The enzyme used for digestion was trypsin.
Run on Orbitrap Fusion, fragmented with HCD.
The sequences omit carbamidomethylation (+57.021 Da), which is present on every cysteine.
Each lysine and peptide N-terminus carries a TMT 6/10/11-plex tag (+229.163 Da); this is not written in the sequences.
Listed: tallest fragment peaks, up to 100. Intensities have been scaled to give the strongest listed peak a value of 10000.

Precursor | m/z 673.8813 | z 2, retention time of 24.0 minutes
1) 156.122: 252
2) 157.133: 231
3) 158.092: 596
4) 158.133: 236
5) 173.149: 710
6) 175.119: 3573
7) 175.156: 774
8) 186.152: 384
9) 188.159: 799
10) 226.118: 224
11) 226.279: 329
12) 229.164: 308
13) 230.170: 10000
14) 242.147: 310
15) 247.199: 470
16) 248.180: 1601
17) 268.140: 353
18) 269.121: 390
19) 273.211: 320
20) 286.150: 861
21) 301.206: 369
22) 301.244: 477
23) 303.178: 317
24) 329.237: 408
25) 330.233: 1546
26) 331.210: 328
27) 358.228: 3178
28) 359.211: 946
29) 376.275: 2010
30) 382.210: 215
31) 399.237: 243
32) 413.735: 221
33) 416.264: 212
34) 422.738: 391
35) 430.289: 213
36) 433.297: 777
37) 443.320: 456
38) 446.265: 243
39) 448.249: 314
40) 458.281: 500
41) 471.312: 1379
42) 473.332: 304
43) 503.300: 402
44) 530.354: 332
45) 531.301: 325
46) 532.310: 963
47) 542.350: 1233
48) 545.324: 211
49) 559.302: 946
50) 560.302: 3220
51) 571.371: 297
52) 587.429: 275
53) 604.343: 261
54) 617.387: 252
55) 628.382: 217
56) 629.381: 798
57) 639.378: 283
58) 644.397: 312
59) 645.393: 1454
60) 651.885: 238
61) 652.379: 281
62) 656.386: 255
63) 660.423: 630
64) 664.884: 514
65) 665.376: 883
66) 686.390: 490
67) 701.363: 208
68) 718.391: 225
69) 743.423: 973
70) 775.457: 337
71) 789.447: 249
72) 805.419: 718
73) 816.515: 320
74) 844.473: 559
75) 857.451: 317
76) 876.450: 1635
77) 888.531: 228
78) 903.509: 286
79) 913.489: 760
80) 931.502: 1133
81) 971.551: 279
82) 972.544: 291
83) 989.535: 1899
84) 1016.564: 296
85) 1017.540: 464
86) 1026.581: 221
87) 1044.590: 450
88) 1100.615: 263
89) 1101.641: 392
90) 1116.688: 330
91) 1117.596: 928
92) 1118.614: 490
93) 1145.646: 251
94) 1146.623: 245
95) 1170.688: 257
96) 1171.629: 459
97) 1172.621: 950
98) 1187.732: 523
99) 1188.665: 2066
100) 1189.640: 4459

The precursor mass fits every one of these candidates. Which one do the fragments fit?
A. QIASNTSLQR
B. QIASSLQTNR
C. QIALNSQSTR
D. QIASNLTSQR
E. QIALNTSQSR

A fits best. The b and y ions that match come to 17 for A, 9 for B, 7 for C, 13 for D and 7 for E.

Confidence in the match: high
Labelled peaks: 175.12 -> y1, 303.18 -> y2, 416.26 -> y3, 503.30 -> y4, 604.34 -> y5, 718.39 -> y6, 805.42 -> y7, 876.45 -> y8, 989.54 -> y9, 358.23 -> b1, 471.31 -> b2, 542.35 -> b3, 629.38 -> b4, 743.42 -> b5, 844.47 -> b6, 931.50 -> b7, 1044.59 -> b8, 158.09 -> y1-17, 286.15 -> y2-17, 399.24 -> y3-17, 701.36 -> y6-17, 913.49 -> b7-18, 1026.58 -> b8-18, 330.23 -> a1, 443.32 -> a2, 903.51 -> a7, 664.88 -> p-18^2, 665.38 -> p-17^2, 230.17 -> intact tag